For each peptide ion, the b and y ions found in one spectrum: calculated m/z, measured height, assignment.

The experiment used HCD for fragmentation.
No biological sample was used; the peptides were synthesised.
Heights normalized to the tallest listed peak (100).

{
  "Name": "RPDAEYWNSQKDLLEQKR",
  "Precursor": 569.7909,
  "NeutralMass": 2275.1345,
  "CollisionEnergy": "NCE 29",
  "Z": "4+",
  "peaks": [[175.119, 11, "y1"], [216.140, 6, "y3(2+)"], [254.161, 7, "b2"], [280.661, 3, "y4(2+)"], [285.138, 2, "b5(2+)"], [303.214, 7, "y2"], [337.203, 8, "y5(2+)"], [366.669, 2, "b6(2+)"], [369.188, 13, "b3"], [393.745, 18, "y6(2+)"], [415.570, 6, "y10(3+)"], [431.272, 22, "y3"], [440.225, 17, "b4"], [451.259, 4, "y7(2+)"], [453.584, 10, "y11(3+)"], [459.218, 2, "b11(3+)"], [459.709, 8, "b7(2+)"], [497.560, 1, "b12(3+)"], [515.306, 13, "y8(2+)"], [515.611, 14, "y12(3+)"], [516.730, 4, "b8(2+)"], [560.315, 45, "y4"], [569.268, 94, "b5"], [569.965, 14, "y13(3+)"], [579.336, 11, "y9(2+)"], [622.852, 57, "y10(2+)"], [636.659, 2, "y15(3+)"], [673.399, 17, "y5"], [679.873, 100, "y11(2+)"], [701.348, 1, "b17(3+)"], [707.352, 4, "y17(3+)"], [732.331, 88, "b6"], [745.837, 35, "b12(2+)"], [772.913, 33, "y12(2+)"], [786.483, 8, "y6"], [802.379, 19, "b13(2+)"], [854.444, 8, "y13(2+)"], [858.921, 3, "b14(2+)"], [901.510, 11, "y7"], [918.410, 13, "b7"], [918.966, 1, "y14(2+)"], [923.442, 2, "b15(2+)"], [1029.605, 5, "y8"], [1032.453, 4, "b8"], [1119.485, 1, "b9"], [1157.664, 1, "y9"], [1244.696, 1, "y10"], [1247.544, 2, "b10"]]
}

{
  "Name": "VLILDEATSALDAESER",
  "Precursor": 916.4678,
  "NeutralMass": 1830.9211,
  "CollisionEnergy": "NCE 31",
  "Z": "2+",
  "peaks": [[175.119, 15, "y1"], [213.160, 100, "b2"], [304.162, 3, "y2"], [326.244, 60, "b3"], [391.194, 16, "y3"], [439.328, 6, "b4"], [520.236, 10, "y4"], [554.355, 6, "b5"], [591.273, 33, "y5"], [683.397, 5, "b6"], [706.300, 28, "y6"], [754.435, 3, "b7"], [819.384, 30, "y7"], [890.421, 31, "y8"], [977.453, 48, "y9"], [1078.501, 63, "y10"], [1149.538, 42, "y11"], [1278.581, 26, "y12"], [1393.608, 49, "y13"], [1506.692, 35, "y14"], [1619.776, 8, "y15"]]
}

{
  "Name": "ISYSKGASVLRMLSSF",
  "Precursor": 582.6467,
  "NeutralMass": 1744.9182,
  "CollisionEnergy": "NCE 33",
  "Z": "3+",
  "peaks": [[166.086, 100, "y1"], [201.123, 15, "b2"], [253.118, 21, "y2"], [340.150, 3, "y3"], [451.219, 3, "b4"], [579.314, 13, "b5"], [581.833, 6, "b11(2+)"], [584.313, 5, "y11(2+)"], [647.353, 17, "b12(2+)"], [648.361, 9, "y12(2+)"], [691.877, 9, "y13(2+)"], [703.895, 9, "b13(2+)"], [707.372, 2, "b7"], [740.376, 6, "y6"], [747.411, 11, "b14(2+)"], [773.408, 12, "y14(2+)"], [790.927, 6, "b15(2+)"], [794.404, 5, "b8"], [816.924, 20, "y15(2+)"], [853.460, 10, "y7"], [952.528, 5, "y8"], [1039.560, 6, "y9"], [1110.598, 3, "y10"], [1167.619, 15, "y11"]]
}

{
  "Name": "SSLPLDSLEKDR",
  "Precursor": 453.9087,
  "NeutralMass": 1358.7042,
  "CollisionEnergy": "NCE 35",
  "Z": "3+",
  "peaks": [[175.071, 15, "b2"], [175.119, 25, "y1"], [290.146, 5, "y2"], [330.687, 2, "y5(2+)"], [418.241, 12, "y3"], [431.717, 16, "y7(2+)"], [488.259, 26, "y8(2+)"], [536.785, 100, "y9(2+)"], [547.283, 16, "y4"], [593.327, 8, "y10(2+)"], [660.367, 8, "y5"], [747.400, 25, "y6"], [862.427, 55, "y7"], [975.511, 22, "y8"], [1072.563, 2, "y9"]]
}

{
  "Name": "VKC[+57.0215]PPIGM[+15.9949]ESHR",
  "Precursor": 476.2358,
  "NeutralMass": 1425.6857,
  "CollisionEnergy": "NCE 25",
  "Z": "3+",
  "peaks": [[175.119, 4, "y1"], [200.109, 1, "y3(2+)"], [228.171, 19, "b2"], [243.131, 1, "b4(2+)"], [291.657, 9, "b5(2+)"], [312.178, 1, "y2"], [338.148, 5, "y5(2+)"], [366.658, 13, "y6(2+)"], [388.201, 22, "b3"], [399.210, 7, "y3"], [423.200, 1, "y7(2+)"], [450.228, 3, "b8(2+)"], [471.727, 23, "y8(2+)"], [485.254, 4, "b4"], [520.253, 86, "y9(2+)"], [528.253, 9, "y4"], [582.307, 2, "b5"], [600.268, 100, "y10(2+)"], [664.316, 14, "y11(2+)"], [675.288, 2, "y5"], [695.391, 2, "b6"], [732.309, 24, "y6"], [752.412, 1, "b7"], [845.393, 3, "y7"], [942.446, 12, "y8"], [1039.499, 1, "y9"]]
}

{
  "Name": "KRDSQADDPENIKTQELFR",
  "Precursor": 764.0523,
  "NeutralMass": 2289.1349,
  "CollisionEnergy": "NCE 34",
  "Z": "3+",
  "peaks": [[175.119, 24, "y1"], [244.135, 3, "b4(2+)"], [285.203, 4, "b2"], [322.187, 7, "y2"], [343.683, 2, "b6(2+)"], [400.230, 7, "b3"], [401.196, 7, "b7(2+)"], [435.271, 14, "y3"], [458.710, 22, "b8(2+)"], [461.261, 15, "y7(2+)"], [487.262, 3, "b4"], [507.236, 4, "b9(2+)"], [517.803, 3, "y8(2+)"], [564.314, 10, "y4"], [571.757, 12, "b10(2+)"], [574.825, 10, "y9(2+)"], [615.321, 5, "b5"], [628.779, 14, "b11(2+)"], [639.346, 4, "y10(2+)"], [685.321, 5, "b12(2+)"], [686.358, 4, "b6"], [687.872, 43, "y11(2+)"], [692.373, 23, "y5"], [745.386, 3, "y12(2+)"], [793.420, 93, "y6"], [799.892, 2, "b14(2+)"], [801.385, 28, "b7"], [916.412, 100, "b8"], [921.515, 65, "y7"], [1034.599, 13, "y8"], [1142.507, 8, "b10"], [1148.642, 13, "y9"], [1256.550, 8, "b11"], [1277.685, 2, "y10"], [1369.634, 1, "b12"], [1374.738, 2, "y11"]]
}

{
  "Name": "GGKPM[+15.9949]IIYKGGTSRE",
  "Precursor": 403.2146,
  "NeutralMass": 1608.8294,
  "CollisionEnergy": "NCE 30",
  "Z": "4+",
  "peaks": [[115.050, 4, "b2"], [148.060, 8, "y1"], [243.145, 2, "b3"], [244.120, 6, "b5(2+)"], [275.135, 3, "y5(2+)"], [304.162, 2, "y2"], [340.198, 4, "b4"], [367.693, 33, "y7(2+)"], [391.194, 10, "y3"], [449.225, 35, "y8(2+)"], [456.571, 21, "y12(3+)"], [487.233, 24, "b5"], [492.241, 5, "y4"], [499.269, 8, "y13(3+)"], [505.767, 18, "y9(2+)"], [518.277, 11, "y14(3+)"], [549.263, 12, "y5"], [562.309, 8, "y10(2+)"], [600.317, 14, "b6"], [606.284, 100, "y6"], [635.827, 6, "y11(2+)"], [684.353, 31, "y12(2+)"], [734.379, 20, "y7"], [897.442, 13, "y8"], [1010.527, 3, "y9"], [1123.611, 2, "y10"]]
}

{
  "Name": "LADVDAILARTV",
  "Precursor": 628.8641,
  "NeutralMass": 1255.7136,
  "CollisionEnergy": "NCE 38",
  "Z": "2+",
  "peaks": [[118.086, 1, "y1"], [185.128, 45, "b2"], [219.134, 6, "y2"], [300.155, 100, "b3"], [375.235, 12, "y3"], [399.224, 4, "b4"], [446.272, 29, "y4"], [514.251, 9, "b5"], [559.356, 60, "y5"], [585.288, 5, "b6"], [672.440, 43, "y6"], [698.372, 2, "b7"], [743.477, 75, "y7"], [858.504, 90, "y8"], [957.573, 25, "y9"], [1038.594, 1, "b10"], [1072.600, 40, "y10"], [1143.637, 17, "y11"]]
}

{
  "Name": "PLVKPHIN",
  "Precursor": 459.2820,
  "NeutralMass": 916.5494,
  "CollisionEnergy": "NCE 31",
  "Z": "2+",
  "peaks": [[133.061, 23, "y1"], [211.144, 70, "b2"], [246.145, 8, "y2"], [310.213, 15, "b3"], [336.713, 17, "b6(2+)"], [383.204, 16, "y3"], [393.255, 21, "b7(2+)"], [410.756, 6, "y7(2+)"], [438.307, 7, "b4"], [480.257, 100, "y4"], [608.352, 30, "y5"], [672.419, 25, "b6"], [707.420, 70, "y6"], [820.504, 43, "y7"]]
}